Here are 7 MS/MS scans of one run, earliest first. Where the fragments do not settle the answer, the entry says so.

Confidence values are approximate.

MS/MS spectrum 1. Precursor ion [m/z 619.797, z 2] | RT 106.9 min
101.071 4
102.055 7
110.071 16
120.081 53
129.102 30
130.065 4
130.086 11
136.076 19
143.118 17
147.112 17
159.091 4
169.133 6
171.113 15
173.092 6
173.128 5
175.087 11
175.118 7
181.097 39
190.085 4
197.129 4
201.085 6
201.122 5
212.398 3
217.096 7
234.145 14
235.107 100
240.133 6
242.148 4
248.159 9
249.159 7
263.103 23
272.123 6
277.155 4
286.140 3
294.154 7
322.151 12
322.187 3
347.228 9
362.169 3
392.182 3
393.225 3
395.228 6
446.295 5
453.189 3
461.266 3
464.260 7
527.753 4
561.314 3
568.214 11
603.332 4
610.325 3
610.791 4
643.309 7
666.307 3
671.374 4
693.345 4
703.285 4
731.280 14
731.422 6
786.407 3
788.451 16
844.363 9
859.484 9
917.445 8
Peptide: (fo)-VGHMDYLFTK - 80% / none of these - 20%
Identified fragments:
101.071 4 ?
102.055 7 ?
110.071 16 Imm-H
120.081 53 Imm-F
129.102 30 y1-18
130.065 4 ?
130.086 11 y1-17
136.076 19 Imm-Y
143.118 17 ?
147.112 17 y1
159.091 4 ?
169.133 6 ?
171.113 15 ?
173.092 6 ?
173.128 5 ?
175.087 11 ?
175.118 7 ?
181.097 39 ?
190.085 4 ?
197.129 4 ?
201.085 6 ?
201.122 5 ?
212.398 3 ?
217.096 7 ?
234.145 14 ?
235.107 100 ?
240.133 6 ?
242.148 4 ?
248.159 9 y2
249.159 7 ?
263.103 23 ?
272.123 6 ?
277.155 4 ?
286.140 3 ?
294.154 7 a3
322.151 12 b3
322.187 3 ?
347.228 9 ?
362.169 3 ?
392.182 3 internal-DYL
393.225 3 ?
395.228 6 y3
446.295 5 ?
453.189 3 b4
461.266 3 ?
464.260 7 ?
527.753 4 y8(2+)
561.314 3 ?
568.214 11 b5
603.332 4 ?
610.325 3 ?
610.791 4 precursor-18(2+)
643.309 7 ?
666.307 3 ?
671.374 4 y5
693.345 4 ?
703.285 4 a6
731.280 14 b6
731.422 6 ?
786.407 3 y6
788.451 16 ?
844.363 9 b7
859.484 9 ?
917.445 8 y7

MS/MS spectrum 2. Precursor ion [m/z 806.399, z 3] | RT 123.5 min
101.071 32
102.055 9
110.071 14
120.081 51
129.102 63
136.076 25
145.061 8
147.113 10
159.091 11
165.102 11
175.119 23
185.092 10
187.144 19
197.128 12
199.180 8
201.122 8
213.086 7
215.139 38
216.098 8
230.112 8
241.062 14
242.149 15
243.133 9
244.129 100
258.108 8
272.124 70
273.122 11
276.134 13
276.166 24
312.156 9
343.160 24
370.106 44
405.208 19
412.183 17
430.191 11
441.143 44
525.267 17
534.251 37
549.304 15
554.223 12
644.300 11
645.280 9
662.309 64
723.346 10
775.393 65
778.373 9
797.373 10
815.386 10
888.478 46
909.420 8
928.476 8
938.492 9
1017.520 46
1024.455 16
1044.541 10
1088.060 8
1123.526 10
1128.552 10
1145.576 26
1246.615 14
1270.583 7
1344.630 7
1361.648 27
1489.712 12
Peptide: D(cam)VASLGSQLQDTQELLQEETR - 50% / (cam)-DVASLGSQLQDTQELLQEETR - 20% / none of these - 30%
Same sequence; the site is what is uncertain.
Identified fragments (best match):
101.071 32 Imm-Q
102.055 9 Imm-E
110.071 14 ?
120.081 51 ?
129.102 63 ?
136.076 25 ?
145.061 8 a1
147.113 10 ?
159.091 11 ?
165.102 11 ?
175.119 23 y1
185.092 10 ?
187.144 19 ?
197.128 12 ?
199.180 8 ?
201.122 8 internal-SL
213.086 7 ?
215.139 38 internal-EL-28
216.098 8 internal-SQ
230.112 8 internal-TQ
241.062 14 ?
242.149 15 internal-QL
243.133 9 internal-EL
244.129 100 a2
258.108 8 internal-QE
272.124 70 b2
273.122 11 ?
276.134 13 ?
276.166 24 y2
312.156 9 ?
343.160 24 b3
370.106 44 ?
405.208 19 y3
412.183 17 b4-18
430.191 11 b4
441.143 44 ?
525.267 17 b5-18
534.251 37 y4
549.304 15 ?
554.223 12 ?
644.300 11 y5-18
645.280 9 y5-17
662.309 64 y5
723.346 10 ?
775.393 65 y6
778.373 9 ?
797.373 10 b8-18
815.386 10 b8
888.478 46 y7
909.420 8 ?
928.476 8 b9
938.492 9 ?
1017.520 46 y8
1024.455 16 ?
1044.541 10 ?
1088.060 8 ?
1123.526 10 ?
1128.552 10 y9-17
1145.576 26 y9
1246.615 14 y10
1270.583 7 ?
1344.630 7 y11-17
1361.648 27 y11
1489.712 12 y12

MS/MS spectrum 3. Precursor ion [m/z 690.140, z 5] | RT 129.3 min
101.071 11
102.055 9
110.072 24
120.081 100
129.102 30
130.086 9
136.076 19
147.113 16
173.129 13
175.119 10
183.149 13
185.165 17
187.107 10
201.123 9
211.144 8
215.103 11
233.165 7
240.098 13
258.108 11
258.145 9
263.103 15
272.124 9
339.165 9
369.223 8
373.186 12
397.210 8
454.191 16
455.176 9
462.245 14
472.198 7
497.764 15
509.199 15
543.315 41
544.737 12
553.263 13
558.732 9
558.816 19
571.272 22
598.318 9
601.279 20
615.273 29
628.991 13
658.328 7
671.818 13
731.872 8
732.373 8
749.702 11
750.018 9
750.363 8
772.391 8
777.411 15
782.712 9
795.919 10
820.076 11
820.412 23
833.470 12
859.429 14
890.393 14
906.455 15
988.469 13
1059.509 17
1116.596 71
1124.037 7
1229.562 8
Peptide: Q(deam)QVDVFDGVLVC(cam)TGHHTDAHLPLESFPGIEK - 70% / QQ(deam)VDVFDGVLVC(cam)TGHHTDAHLPLESFPGIEK - 20%
Same sequence; the site is what is uncertain.
Identified fragments (best match):
101.071 11 Imm-Q
102.055 9 a1
110.072 24 Imm-H
120.081 100 Imm-F
129.102 30 y1-18
130.086 9 y1-17
136.076 19 ?
147.113 16 y1
173.129 13 ?
175.119 10 ?
183.149 13 internal-LP-28
185.165 17 ?
187.107 10 internal-VD-28
201.123 9 ?
211.144 8 internal-LP
215.103 11 internal-VD
233.165 7 ?
240.098 13 b2-18
258.108 11 b2
258.145 9 y2-18
263.103 15 internal-FD
272.124 9 internal-DGV
339.165 9 b3-18
369.223 8 ?
373.186 12 ?
397.210 8 internal-PGIE
454.191 16 b4-18
455.176 9 b4-17
462.245 14 ?
472.198 7 b4
497.764 15 ?
509.199 15 ?
543.315 41 y5
544.737 12 ?
553.263 13 b5-18
558.732 9 ?
558.816 19 ?
571.272 22 b5
598.318 9 ?
601.279 20 ?
615.273 29 ?
628.991 13 ?
658.328 7 ?
671.818 13 ?
731.872 8 ?
732.373 8 ?
749.702 11 ?
750.018 9 ?
750.363 8 ?
772.391 8 ?
777.411 15 y7
782.712 9 ?
795.919 10 ?
820.076 11 y22(3+)
820.412 23 y22(3+) M+1
833.470 12 ?
859.429 14 ?
890.393 14 b8
906.455 15 y8
988.469 13 ?
1059.509 17 ?
1116.596 71 y10
1124.037 7 ?
1229.562 8 ?

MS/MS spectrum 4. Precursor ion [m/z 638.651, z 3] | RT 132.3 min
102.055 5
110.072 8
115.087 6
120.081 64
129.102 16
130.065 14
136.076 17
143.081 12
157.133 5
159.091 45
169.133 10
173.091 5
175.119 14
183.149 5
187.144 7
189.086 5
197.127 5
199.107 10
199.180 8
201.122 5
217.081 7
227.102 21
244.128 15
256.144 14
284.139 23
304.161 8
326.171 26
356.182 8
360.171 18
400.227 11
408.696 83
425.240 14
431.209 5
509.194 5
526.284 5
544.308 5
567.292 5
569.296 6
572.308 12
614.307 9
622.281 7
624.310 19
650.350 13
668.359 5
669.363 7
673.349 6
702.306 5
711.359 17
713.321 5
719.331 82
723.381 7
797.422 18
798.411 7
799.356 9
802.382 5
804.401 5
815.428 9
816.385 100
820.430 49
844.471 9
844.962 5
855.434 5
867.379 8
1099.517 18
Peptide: AATPEVVFPWPPLC(pam)C(cam)R - 90%
Identified fragments:
102.055 5 Imm-E
110.072 8 ?
115.087 6 a2
120.081 64 Imm-F
129.102 16 ?
130.065 14 ?
136.076 17 ?
143.081 12 b2
157.133 5 ?
159.091 45 Imm-W
169.133 10 ?
173.091 5 internal-AT
175.119 14 y1
183.149 5 ?
187.144 7 ?
189.086 5 ?
197.127 5 ?
199.107 10 internal-TP
199.180 8 ?
201.122 5 ?
217.081 7 ?
227.102 21 internal-PE
244.128 15 b3
256.144 14 internal-PW-28
284.139 23 internal-PW
304.161 8 ?
326.171 26 internal-PEV
356.182 8 ?
360.171 18 y5(2+)
400.227 11 ?
408.696 83 y6(2+)
425.240 14 internal-PEVV
431.209 5 internal-FPW
509.194 5 y3
526.284 5 ?
544.308 5 ?
567.292 5 ?
569.296 6 b6
572.308 12 internal-PEVVF
614.307 9 ?
622.281 7 y4
624.310 19 ?
650.350 13 b7-18
668.359 5 b7
669.363 7 internal-PEVVFP
673.349 6 ?
702.306 5 y5-17
711.359 17 ?
713.321 5 ?
719.331 82 y5
723.381 7 ?
797.422 18 b8-18
798.411 7 ?
799.356 9 y6-17
802.382 5 ?
804.401 5 ?
815.428 9 b8
816.385 100 y6
820.430 49 ?
844.471 9 ?
844.962 5 ?
855.434 5 ?
867.379 8 ?
1099.517 18 y8

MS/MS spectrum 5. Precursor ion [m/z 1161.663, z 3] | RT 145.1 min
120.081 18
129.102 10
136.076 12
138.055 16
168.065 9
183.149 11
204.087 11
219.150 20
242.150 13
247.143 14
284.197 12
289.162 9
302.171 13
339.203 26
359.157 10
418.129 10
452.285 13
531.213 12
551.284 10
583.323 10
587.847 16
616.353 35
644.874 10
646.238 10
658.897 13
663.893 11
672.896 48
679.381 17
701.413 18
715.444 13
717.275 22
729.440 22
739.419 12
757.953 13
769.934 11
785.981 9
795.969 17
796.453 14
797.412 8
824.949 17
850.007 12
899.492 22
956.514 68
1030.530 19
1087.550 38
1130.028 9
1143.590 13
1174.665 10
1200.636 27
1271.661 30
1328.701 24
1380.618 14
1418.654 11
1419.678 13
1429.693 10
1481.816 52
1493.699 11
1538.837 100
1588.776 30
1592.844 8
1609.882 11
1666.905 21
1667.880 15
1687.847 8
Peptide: VFPPNLEKPTLAIIGLIQPLGAIMPISE(cam)LQGR - 30% / none of these - 70%
Identified fragments:
120.081 18 Imm-F
129.102 10 ?
136.076 12 ?
138.055 16 ?
168.065 9 ?
183.149 11 ?
204.087 11 ?
219.150 20 a2
242.150 13 internal-LGA
247.143 14 b2
284.197 12 internal-IIG
289.162 9 ?
302.171 13 ?
339.203 26 internal-IQP
359.157 10 ?
418.129 10 ?
452.285 13 internal-LIQP
531.213 12 ?
551.284 10 internal-PPNLE
583.323 10 internal-PLGAIM
587.847 16 ?
616.353 35 ?
644.874 10 ?
646.238 10 ?
658.897 13 ?
663.893 11 ?
672.896 48 ?
679.381 17 ?
701.413 18 ?
715.444 13 ?
717.275 22 ?
729.440 22 ?
739.419 12 ?
757.953 13 ?
769.934 11 y14(2+)
785.981 9 ?
795.969 17 b15(2+)
796.453 14 ?
797.412 8 b7
824.949 17 y15-18(2+)
850.007 12 ?
899.492 22 ?
956.514 68 y8
1030.530 19 ?
1087.550 38 y9
1130.028 9 ?
1143.590 13 ?
1174.665 10 ?
1200.636 27 y10
1271.661 30 y11
1328.701 24 y12
1380.618 14 ?
1418.654 11 ?
1419.678 13 ?
1429.693 10 ?
1481.816 52 ?
1493.699 11 ?
1538.837 100 y14
1588.776 30 ?
1592.844 8 ?
1609.882 11 ?
1666.905 21 y15
1667.880 15 ?
1687.847 8 ?

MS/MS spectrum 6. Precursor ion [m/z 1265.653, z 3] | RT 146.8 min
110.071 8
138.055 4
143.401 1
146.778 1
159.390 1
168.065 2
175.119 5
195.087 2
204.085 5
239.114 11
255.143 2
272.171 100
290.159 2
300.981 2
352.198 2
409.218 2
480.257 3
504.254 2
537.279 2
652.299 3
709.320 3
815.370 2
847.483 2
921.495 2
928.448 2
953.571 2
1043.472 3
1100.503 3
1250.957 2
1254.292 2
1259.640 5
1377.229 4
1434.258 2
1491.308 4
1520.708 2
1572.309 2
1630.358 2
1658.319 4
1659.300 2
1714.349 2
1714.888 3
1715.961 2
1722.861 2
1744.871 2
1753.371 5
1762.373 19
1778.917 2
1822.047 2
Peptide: HTIQGDYID(cam)TMEEIADLVGVRPNILPLVFTDPR - 10% / HTIQGDYIDTMEEIAD(cam)LVGVRPNILPLVFTDPR - 10% / HTIQGDYIDTME(cam)EIADLVGVRPNILPLVFTDPR - 5% / HTIQGDYIDTMEE(cam)IADLVGVRPNILPLVFTDPR - 5% / none of these - 70%
Same sequence; the site is what is uncertain.
Identified fragments (best match):
110.071 8 Imm-H
138.055 4 ?
143.401 1 ?
146.778 1 ?
159.390 1 ?
168.065 2 ?
175.119 5 y1
195.087 2 ?
204.085 5 ?
239.114 11 b2
255.143 2 y2-17
272.171 100 y2
290.159 2 ?
300.981 2 ?
352.198 2 b3
409.218 2 ?
480.257 3 b4
504.254 2 ?
537.279 2 b5
652.299 3 b6
709.320 3 ?
815.370 2 b7
847.483 2 y7
921.495 2 ?
928.448 2 b8
953.571 2 y17(2+)
1043.472 3 ?
1100.503 3 b9
1250.957 2 ?
1254.292 2 ?
1259.640 5 precursor-18(3+)
1377.229 4 ?
1434.258 2 y25(2+)
1491.308 4 ?
1520.708 2 ?
1572.309 2 y27(2+)
1630.358 2 ?
1658.319 4 ?
1659.300 2 ?
1714.349 2 ?
1714.888 3 ?
1715.961 2 ?
1722.861 2 ?
1744.871 2 ?
1753.371 5 b31-18(2+)
1762.373 19 b31(2+)
1778.917 2 y31(2+)
1822.047 2 ?

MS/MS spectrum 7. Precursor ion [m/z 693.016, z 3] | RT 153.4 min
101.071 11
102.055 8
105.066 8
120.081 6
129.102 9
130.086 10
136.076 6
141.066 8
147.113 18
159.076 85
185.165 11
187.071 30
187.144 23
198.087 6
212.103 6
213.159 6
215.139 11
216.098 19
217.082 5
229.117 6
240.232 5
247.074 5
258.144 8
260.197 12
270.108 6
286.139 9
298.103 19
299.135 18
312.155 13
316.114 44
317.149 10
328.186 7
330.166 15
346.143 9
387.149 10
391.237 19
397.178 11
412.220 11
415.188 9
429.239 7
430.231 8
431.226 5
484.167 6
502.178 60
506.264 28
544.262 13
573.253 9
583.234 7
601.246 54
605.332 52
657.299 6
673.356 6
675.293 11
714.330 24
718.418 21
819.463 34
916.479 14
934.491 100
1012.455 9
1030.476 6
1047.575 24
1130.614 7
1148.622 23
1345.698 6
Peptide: DAEE(cam)VISQTIDTIVDMIK - 75% / none of these - 25%
Identified fragments:
101.071 11 Imm-Q
102.055 8 Imm-E
105.066 8 ?
120.081 6 ?
129.102 9 y1-18
130.086 10 y1-17
136.076 6 ?
141.066 8 ?
147.113 18 y1
159.076 85 a2
185.165 11 internal-VI-28
187.071 30 b2
187.144 23 internal-TI-28
198.087 6 internal-SQ-18
212.103 6 ?
213.159 6 internal-VI
215.139 11 internal-TI
216.098 19 internal-SQ
217.082 5 internal-DT
229.117 6 internal-ID
240.232 5 ?
247.074 5 internal-DM
258.144 8 internal-E(cam)V-28
260.197 12 y2
270.108 6 ?
286.139 9 internal-E(cam)V
298.103 19 b3-18
299.135 18 ?
312.155 13 internal-TID-18
316.114 44 b3
317.149 10 ?
328.186 7 internal-IVD
330.166 15 internal-TID
346.143 9 internal-VDM
387.149 10 internal-AEE(cam)
391.237 19 y3
397.178 11 ?
412.220 11 ?
415.188 9 ?
429.239 7 ?
430.231 8 internal-ISQT
431.226 5 ?
484.167 6 b4-18
502.178 60 b4
506.264 28 y4
544.262 13 ?
573.253 9 a5
583.234 7 b5-18
601.246 54 b5
605.332 52 y5
657.299 6 ?
673.356 6 y12-18(2+)
675.293 11 ?
714.330 24 b6
718.418 21 y6
819.463 34 y7
916.479 14 y8-18
934.491 100 y8
1012.455 9 b9-18
1030.476 6 b9
1047.575 24 y9
1130.614 7 y10-18
1148.622 23 y10
1345.698 6 y12-18

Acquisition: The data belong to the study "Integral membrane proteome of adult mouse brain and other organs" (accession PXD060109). In terms of species, the sample is from Mus musculus. The peptides come from proteins digested with trypsin.